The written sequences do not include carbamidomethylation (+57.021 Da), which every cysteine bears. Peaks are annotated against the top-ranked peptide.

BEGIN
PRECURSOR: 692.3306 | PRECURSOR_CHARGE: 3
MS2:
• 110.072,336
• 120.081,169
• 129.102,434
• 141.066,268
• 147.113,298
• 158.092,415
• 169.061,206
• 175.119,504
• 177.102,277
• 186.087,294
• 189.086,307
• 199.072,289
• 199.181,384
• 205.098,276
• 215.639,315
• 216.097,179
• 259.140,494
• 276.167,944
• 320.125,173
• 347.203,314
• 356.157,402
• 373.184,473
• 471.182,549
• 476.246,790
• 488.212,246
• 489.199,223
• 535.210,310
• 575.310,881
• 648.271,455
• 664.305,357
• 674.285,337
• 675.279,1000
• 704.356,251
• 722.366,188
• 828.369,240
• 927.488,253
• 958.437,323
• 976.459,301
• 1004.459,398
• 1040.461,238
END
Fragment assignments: y1 +R at 175.119, y2 +T at 276.167, y3 +A at 347.203, y4 +E at 476.246, y5 +V at 575.310, y6 +E at 704.356, y9 +GT[Formyl]N at 1004.459, b2 +AN at 186.087, b10 at 958.437, y2-NH3 at 259.140, b2-NH3 at 169.061, a2 at 158.092, imm. H at 110.072
Best match: ANSYSVHGAALGT[Formyl]NEVEATR (35%) / something unlisted (65%)
Observed mass: 2073.970 Da

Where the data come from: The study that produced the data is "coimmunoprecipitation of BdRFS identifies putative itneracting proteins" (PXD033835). The sample originates from Brachypodium distachyon. Recorded for this sample: material: leaf; health: healthy; extract: co-immunoprecipitation eluate, in-gel trypsin digest. The protease here was trypsin. The mass spectrometer used for acquisition was Q Exactive HF. The peak lists were processed by MaxQuant, which moves fragments of known charge to their 1+ m/z.